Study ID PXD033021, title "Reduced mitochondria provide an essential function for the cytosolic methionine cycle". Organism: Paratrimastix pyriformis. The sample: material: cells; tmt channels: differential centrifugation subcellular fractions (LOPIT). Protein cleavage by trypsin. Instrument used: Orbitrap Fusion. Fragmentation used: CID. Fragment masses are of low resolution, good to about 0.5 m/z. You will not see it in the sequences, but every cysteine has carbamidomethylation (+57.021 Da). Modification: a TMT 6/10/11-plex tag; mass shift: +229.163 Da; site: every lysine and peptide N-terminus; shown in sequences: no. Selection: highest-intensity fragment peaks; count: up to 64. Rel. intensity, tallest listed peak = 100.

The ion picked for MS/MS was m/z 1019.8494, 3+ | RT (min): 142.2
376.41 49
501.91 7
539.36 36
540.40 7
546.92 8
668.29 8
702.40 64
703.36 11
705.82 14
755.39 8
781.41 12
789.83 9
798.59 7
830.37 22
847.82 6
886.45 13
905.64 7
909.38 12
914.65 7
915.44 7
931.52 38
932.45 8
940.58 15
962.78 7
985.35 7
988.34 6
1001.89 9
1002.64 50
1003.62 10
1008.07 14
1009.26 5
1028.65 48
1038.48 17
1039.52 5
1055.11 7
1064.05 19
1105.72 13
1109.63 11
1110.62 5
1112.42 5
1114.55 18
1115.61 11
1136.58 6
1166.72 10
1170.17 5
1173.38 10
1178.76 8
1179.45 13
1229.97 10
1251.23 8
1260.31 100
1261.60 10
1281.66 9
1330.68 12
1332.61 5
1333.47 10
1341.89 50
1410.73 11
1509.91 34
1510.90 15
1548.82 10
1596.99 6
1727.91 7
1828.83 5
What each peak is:
376.41 → y1 +K
539.36 → y2 +Y
702.40 → y3 +Y
830.37 → y4 +Q
931.52 → y5 +T
1002.64 → y6 +A
501.91 → y6(2+)
1229.97 → y8 +NI
1330.68 → y9 +T
1548.82 → y11 +SM
668.29 → b3 +FYQ
781.41 → b4 +L
909.38 → b6 +GA
1038.48 → b7 +E
1109.63 → b8 +A
1166.72 → b9 +G
1281.66 → b10 +D
1410.73 → b11 +E
705.82 → b11(2+)
1509.91 → b12 +V
755.39 → b12(2+)
1596.99 → b13 +S
1727.91 → b14 +M
1828.83 → b15 +T
1028.65 → b17(2+) +NI
1064.05 → b18(2+) +A
1114.55 → b19(2+) +T
1178.76 → b20(2+) +Q
1260.31 → b21(2+) +Y
1341.89 → b22(2+) +Y
789.83 → b13-H2O(2+)
1055.11 → b18-H2O(2+)
1105.72 → b19-H2O(2+)
703.36 → y3 iso1
932.45 → y5 iso1
1003.62 → y6 iso1
1039.52 → b7 iso1
1510.90 → b12 iso1
Suggested sequence: FYQLGAEAGDEVSMTNIATQYYK (0.99)
Modified residues: only the fixed ones | Elemental formula: C132[13C]8H211N29[15N]2O43S | Theoretical neutral mass: 3056.5207 Da | Mass error: +1.9 ppm | Matched intensity: 79% | Observed mass: 3056.526 Da | Order taken from the database: F1-Q3, G5-A6, N16-I17